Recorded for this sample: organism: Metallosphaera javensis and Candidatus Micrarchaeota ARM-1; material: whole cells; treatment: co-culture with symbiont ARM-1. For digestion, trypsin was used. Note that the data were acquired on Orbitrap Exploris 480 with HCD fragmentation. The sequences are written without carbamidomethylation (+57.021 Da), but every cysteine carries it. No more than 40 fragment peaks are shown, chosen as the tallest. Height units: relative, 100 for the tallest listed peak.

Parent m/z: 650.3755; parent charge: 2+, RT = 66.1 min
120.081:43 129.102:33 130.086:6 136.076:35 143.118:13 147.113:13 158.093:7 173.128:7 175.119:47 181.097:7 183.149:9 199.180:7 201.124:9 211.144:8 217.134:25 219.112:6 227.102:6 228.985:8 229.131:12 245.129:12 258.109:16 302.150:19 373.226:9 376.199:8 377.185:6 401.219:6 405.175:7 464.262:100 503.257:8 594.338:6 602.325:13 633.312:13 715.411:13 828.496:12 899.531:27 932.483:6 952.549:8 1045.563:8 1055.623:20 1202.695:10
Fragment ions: 120.081 F immonium, 158.093 y1-NH3, 175.119 y1, 217.134 a2, 245.129 b2, 302.150 b3, 373.226 a4, 401.219 b4, 503.257 y5, 602.325 y6, 715.411 y7, 828.496 y8, 899.531 y9, 1055.623 y11, 1202.695 y12
Potential peptides:
1. PFGVALIVGGVDR - firm, 99%
PTMs: none
Calculated mass: 1298.7347 Da
Precursor error: +1.4 ppm
Matched intensity: 43%
Backbone bonds with an ion: 9 of 12
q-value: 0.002
Order taken from the database: G9-D12